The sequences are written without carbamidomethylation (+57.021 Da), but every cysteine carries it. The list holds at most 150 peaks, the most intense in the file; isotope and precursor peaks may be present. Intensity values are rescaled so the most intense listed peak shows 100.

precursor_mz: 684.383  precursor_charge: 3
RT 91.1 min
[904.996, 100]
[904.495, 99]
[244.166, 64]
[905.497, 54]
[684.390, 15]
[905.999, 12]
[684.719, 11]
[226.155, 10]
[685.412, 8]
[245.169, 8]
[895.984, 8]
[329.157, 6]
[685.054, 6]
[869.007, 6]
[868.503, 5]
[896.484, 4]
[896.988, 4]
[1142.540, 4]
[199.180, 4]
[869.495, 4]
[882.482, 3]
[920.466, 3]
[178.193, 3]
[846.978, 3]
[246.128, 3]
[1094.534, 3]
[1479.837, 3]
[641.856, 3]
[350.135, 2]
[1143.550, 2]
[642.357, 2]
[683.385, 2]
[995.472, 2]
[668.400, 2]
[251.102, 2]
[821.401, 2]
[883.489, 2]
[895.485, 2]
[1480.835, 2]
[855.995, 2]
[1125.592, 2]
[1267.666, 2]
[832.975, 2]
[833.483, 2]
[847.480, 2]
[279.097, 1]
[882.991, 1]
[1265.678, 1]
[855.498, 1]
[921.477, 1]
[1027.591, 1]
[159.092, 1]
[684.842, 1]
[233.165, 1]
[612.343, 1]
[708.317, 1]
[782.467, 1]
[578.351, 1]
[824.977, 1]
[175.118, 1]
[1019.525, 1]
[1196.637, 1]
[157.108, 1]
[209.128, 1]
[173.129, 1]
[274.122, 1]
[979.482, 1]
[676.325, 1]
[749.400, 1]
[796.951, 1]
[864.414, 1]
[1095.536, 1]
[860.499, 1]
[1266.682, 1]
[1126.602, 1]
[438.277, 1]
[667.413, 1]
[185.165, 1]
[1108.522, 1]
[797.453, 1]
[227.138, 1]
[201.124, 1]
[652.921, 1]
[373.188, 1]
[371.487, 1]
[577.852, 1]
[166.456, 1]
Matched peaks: 159.092 is immonium W | 173.129 is int. VT-CO | 201.124 is int. VT | 226.155 is y2-H2O | 227.138 is y2-NH3 | 244.166 is y2 | 245.169 is y2 13C | 329.157 is b3 | 612.343 is b6 | 641.856 is b12^2+ | 642.357 is b12^2+ 13C | 684.390 is parent^3+ | 684.719 is parent^3+ 13C | 685.054 is parent^3+ 13C2 | 846.978 is b16^2+ | 847.480 is b16^2+ 13C | 895.485 is b17-H2O^2+ | 895.984 is b17-NH3^2+ | 896.484 is b17-NH3^2+ 13C | 896.988 is b17-NH3^2+ 13C2 | 904.495 is b17^2+ | 904.996 is b17^2+ 13C | 905.497 is b17^2+ 13C2 | 905.999 is b17^2+ 13C3 | 1265.678 is b12-NH3 | 1266.682 is b12-NH3 13C
Shortlist:
1. RGDVLAAWSGIRPLVTDPK	90%
Mods: none | Formula: C92H151N27O26 | Monoisotopic mass: 2050.1324 Da | Share of listed intensity explained: 79% | Bond coverage: 5 of 18 | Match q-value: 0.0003

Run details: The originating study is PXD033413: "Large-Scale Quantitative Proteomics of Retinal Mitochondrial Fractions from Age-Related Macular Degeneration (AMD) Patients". The origin of the sample is Homo sapiens. Conditions of this sample: material: retinal pigment epithelium, organelle-enriched fraction; clinical group: early AMD (Minnesota Grading System stage 2). Proteolysis: trypsin. What were the spectra measured on? Orbitrap Fusion Lumos.